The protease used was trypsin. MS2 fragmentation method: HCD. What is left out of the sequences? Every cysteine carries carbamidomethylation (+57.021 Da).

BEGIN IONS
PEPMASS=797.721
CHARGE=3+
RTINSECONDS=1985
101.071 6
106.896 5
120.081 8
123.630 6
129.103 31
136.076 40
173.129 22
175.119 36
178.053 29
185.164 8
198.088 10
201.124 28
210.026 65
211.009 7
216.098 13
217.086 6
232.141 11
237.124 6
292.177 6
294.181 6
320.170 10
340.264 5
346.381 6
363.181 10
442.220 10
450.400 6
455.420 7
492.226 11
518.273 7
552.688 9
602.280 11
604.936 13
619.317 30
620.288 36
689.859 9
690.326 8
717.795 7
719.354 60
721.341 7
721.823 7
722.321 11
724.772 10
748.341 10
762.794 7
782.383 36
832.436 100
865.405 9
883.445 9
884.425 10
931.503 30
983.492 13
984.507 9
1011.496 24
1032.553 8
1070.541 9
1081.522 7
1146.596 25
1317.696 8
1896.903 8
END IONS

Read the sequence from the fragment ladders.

The precursor, m/z 797.721 with charge state 3+, has neutral mass 2390.141 Da.

Stepping through the y ions from the C-terminus, beginning from water plus a proton (19.018):
y1 175.119: +156.101 = R
y2 232.141: +57.022 = G
y3 363.181: +131.040 = M
y4 492.226: +129.045 = E
y5 620.288: +128.062 = Q
y6 719.354: +99.066 = V
y7 832.436: +113.082 = L/I
y8 931.503: +99.067 = V
y9 1032.553: +101.050 = T
y10 1146.596: +114.043 = N
Remainder from the last y ion to MH+: 1244.55 = an unresolved gap

The b series goes from the N-terminus, and its starting value is a proton (1.007):
b2 320.170: +319.163 = possibly R + Y
b4 518.273: +198.103 = possibly P + T
b5 619.317: +101.044 = T
b6 782.383: +163.066 = Y
b7 883.445: +101.062 = T
b8 1011.496: +128.051 = Q

Across the two ladders, b 1011.496 to the complement of y 1146.596: 234.06 = possibly M(+15.99) + S

Putting the steps together: [319.163 Da][198.103 Da]TYTQ[234.06 Da]NTVLVQEMGR. This is not a full sequence. Each L may be isoleucine.

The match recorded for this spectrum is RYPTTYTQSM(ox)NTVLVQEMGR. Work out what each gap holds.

319.163 = RY (calculated 319.164)
198.103 = PT (calculated 198.100)
234.06 = SM(ox) (calculated 234.067)
Its calculated mass is 2390.136 Da, and the precursor gives 2390.141.

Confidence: secure, 99%
Peak annotations:
- imm(Q), 101.071
- imm(Y), 136.076
- internal TV-CO, 173.129
- y1, 175.119
- internal QS-H2O, 198.088
- internal TV, 201.124
- internal QS, 216.098
- y2, 232.141
- a2, 292.177
- b2, 320.170
- y3, 363.181
- b7++, 442.220
- y4, 492.226
- b4, 518.273
- y5-H2O, 602.280
- b5, 619.317
- y5, 620.288
- y6, 719.354
- b12-H2O++, 721.823
- b12-NH3++, 722.321
- b6, 782.383
- y7, 832.436
- b7, 883.445
- y8, 931.503
- a8, 983.492
- b8, 1011.496
- y9, 1032.553
- y10, 1146.596